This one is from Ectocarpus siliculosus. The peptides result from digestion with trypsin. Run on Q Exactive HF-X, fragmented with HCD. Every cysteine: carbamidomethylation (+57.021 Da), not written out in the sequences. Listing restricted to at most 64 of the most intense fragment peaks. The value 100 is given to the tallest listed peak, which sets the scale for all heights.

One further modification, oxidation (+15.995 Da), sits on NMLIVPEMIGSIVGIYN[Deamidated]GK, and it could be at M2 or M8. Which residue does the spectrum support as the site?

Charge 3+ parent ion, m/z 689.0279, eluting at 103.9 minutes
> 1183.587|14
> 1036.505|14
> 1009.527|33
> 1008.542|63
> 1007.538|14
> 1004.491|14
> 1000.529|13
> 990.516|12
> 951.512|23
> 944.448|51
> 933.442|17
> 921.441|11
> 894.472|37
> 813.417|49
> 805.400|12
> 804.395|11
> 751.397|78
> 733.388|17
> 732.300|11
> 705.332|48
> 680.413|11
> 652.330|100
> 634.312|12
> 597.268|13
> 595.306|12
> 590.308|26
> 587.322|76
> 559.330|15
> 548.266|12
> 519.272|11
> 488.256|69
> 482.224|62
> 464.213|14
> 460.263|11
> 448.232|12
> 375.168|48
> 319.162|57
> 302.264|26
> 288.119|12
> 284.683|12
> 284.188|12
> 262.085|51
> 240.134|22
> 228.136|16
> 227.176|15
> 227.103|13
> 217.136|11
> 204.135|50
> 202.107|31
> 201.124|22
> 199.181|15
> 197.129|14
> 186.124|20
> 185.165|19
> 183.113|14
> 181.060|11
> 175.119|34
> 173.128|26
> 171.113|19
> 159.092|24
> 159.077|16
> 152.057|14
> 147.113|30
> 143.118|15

With the modification on M2 there is a fit to b2 at 262.085, b4 at 488.256 and b5 at 587.322; with it on M8 there is not. M2 is the modified position, so the peptide reads NM[Oxidation]LIVPEMIGSIVGIYN[Deamidated]GK.

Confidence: almost certain
Fragment ions:
147.113 y1
204.135 y2
319.162 y3
482.224 y4
595.306 y5
652.330 y6
751.397 y7
951.512 y9
1008.542 y10
262.085 b2
375.168 b3
488.256 b4
587.322 b5
813.417 b7
944.448 b8
186.124 y2-H2O
464.213 y4-H2O
990.516 y10-H2O
1183.587 b11-H2O
559.330 a5
143.118 int(IG-CO)
171.113 int(IG)
173.128 int(SI-CO)
183.113 int(SI-H2O)
197.129 int(VP)
199.181 int(LI-CO)
201.124 int(SI)
227.103 int(PE)
227.176 int(LI)